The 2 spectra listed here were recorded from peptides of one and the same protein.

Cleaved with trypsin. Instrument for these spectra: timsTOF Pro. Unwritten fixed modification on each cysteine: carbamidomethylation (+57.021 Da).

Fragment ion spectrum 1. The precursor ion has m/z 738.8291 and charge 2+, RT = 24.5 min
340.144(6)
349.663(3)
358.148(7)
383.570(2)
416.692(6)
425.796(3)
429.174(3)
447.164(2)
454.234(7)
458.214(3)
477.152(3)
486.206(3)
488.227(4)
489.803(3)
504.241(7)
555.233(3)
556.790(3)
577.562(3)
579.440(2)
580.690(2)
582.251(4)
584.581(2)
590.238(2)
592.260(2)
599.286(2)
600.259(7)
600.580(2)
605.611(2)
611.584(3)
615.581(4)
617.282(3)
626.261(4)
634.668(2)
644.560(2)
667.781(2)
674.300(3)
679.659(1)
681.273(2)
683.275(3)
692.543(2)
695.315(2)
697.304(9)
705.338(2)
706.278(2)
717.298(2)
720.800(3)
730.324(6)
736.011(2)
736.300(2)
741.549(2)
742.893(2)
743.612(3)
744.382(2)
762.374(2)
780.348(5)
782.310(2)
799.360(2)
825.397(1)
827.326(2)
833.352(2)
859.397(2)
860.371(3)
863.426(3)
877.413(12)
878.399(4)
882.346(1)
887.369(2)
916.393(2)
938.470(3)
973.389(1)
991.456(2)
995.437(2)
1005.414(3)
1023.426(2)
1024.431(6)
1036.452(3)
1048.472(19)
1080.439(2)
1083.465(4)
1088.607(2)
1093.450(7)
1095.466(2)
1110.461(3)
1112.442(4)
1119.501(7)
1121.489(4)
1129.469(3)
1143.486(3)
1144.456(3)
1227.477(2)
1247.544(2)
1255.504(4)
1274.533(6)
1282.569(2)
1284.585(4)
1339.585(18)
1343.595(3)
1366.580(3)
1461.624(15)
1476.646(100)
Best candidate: HGYAGNPYYSYGK (prob. 99%)
Fragment ions: 340.144 is b3-H2O, 358.148 is b3, 454.234 is y4, 458.214 is a5, 486.206 is b5, 582.251 is b6-H2O, 599.286 is y5-H2O, 600.259 is b6, 617.282 is y5, 697.304 is b7, 730.324 is prec-NH3²⁺, 780.348 is y6, 859.397 is y7-H2O, 860.371 is b8, 877.413 is y7, 991.456 is y8, 995.437 is a9, 1005.414 is b9-H2O, 1023.426 is b9, 1048.472 is y9, 1093.450 is b10-NH3, 1110.461 is b10, 1119.501 is y10, 1255.504 is b11-H2O, 1282.569 is y11, 1339.585 is y12, 1476.646 is prec

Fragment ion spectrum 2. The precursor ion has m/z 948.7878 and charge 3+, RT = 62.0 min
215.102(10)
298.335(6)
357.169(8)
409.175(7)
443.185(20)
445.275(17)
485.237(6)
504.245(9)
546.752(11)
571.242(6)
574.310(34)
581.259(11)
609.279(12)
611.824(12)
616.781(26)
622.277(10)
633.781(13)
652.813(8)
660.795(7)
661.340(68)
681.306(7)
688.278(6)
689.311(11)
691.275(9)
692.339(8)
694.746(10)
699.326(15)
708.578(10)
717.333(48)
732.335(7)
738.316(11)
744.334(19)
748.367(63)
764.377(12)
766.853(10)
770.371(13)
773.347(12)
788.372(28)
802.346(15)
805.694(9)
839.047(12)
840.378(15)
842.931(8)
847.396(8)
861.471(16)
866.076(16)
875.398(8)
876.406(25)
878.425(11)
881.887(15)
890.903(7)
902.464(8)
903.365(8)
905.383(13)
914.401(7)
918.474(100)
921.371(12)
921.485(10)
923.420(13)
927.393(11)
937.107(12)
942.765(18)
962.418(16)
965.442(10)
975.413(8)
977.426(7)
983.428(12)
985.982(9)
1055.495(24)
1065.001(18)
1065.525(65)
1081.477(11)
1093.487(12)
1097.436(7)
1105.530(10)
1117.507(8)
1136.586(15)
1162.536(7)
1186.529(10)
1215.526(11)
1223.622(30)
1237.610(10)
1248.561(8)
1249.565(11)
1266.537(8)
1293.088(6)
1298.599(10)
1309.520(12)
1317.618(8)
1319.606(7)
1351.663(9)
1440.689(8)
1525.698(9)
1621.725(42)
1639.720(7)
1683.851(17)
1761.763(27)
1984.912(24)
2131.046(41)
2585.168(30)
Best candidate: DVTGTGSVASSQASASSGASAFGLSSENAIK (prob. 99%)
Fragment ions: 215.102 is b2, 445.275 is y4, 574.310 is y5, 661.340 is y6, 699.326 is b8-H2O, 717.333 is b8, 748.367 is y7, 770.371 is b9-H2O, 788.372 is b9, 861.471 is y8, 875.398 is b10, 918.474 is y9, 942.765 is prec-H2O³⁺, 962.418 is b11, 1055.495 is y23-H2O²⁺, 1105.530 is y24-NH3²⁺, 1136.586 is y11, 1223.622 is y12, 1248.561 is b14, 1249.565 is b14 isotope, 1319.606 is b15, 1351.663 is y14, 1621.725 is b19, 1683.851 is y18, 1761.763 is b21-H2O, 2585.168 is b29

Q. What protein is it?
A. Fibroin 2B (A0A8K1SRF9).

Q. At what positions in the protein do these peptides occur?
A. HGYAGNPYYSYGK (94-106), DVTGTGSVASSQASASSGASAFGLSSENAIK (1208-1238).

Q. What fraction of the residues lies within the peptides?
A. A total of 44 of 1339 residues (3%).